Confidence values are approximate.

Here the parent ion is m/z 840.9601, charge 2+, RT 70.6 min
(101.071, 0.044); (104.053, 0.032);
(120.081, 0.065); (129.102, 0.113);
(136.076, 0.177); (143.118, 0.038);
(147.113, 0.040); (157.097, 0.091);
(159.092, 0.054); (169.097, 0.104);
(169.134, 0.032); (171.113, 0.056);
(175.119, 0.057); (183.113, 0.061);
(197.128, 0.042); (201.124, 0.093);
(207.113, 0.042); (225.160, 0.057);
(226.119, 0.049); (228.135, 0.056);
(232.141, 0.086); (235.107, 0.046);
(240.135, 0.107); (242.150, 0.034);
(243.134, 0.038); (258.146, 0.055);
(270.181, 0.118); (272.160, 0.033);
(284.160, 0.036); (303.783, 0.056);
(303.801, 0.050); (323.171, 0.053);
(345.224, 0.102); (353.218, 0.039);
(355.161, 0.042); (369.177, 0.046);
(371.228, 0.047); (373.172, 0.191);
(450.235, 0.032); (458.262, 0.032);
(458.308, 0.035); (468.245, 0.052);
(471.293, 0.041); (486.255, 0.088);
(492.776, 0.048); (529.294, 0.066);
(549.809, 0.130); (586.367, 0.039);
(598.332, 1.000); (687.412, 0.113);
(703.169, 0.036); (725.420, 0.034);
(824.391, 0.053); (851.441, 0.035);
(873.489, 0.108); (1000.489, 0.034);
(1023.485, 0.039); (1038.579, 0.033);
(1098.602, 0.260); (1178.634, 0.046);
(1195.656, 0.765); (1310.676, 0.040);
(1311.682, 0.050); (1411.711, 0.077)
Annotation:
ion	m/z
y10++	598.332
y10	1195.656
y9	1098.602
internal-GVTD	373.172
y9++	549.809
b3	270.181
internal-GV-CO	129.102
y6	687.412
y7	873.489
internal-GVT-H2O	240.135
y3	345.224
internal-VT	201.124
internal-GV	157.097
b5	486.255
y2	232.141
internal-VT-H2O	183.113
y1	175.119
b2	171.113
internal-GVT	258.146
Imm-W	159.092
internal-PPQ	323.171
b5-H2O	468.245
y11 13C	1311.682
internal-PQ	226.119
b4	371.228
y10-NH3	1178.634
Imm-Q	101.071
y11	1310.676
b4-H2O	353.218
y5	586.367
a2	143.118
y4	458.308
internal-QI	242.150
a5	458.262
Proposed sequence: LGVTDPPQWTQILGR (confidence 99%)
Modifications: none
Chemical formula: C76H121N21O22
Bonds covered: 12 of 14
From protein: Uncharacterized protein LOC116302974 (LOC116302974, A0A6P8IPI4)
Order taken from the database: L1-G2, P7-Q8

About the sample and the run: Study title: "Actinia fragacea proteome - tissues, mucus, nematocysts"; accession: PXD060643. The origin of the sample is Actinia fragacea. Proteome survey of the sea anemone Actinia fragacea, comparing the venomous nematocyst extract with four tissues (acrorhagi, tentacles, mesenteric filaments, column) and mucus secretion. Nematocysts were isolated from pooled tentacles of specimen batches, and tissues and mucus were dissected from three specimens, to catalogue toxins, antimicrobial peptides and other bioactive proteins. Sample conditions: extract: SDT buffer protein extract, trypsin digest. Digested with trypsin. Measured on Q Exactive HF (HCD).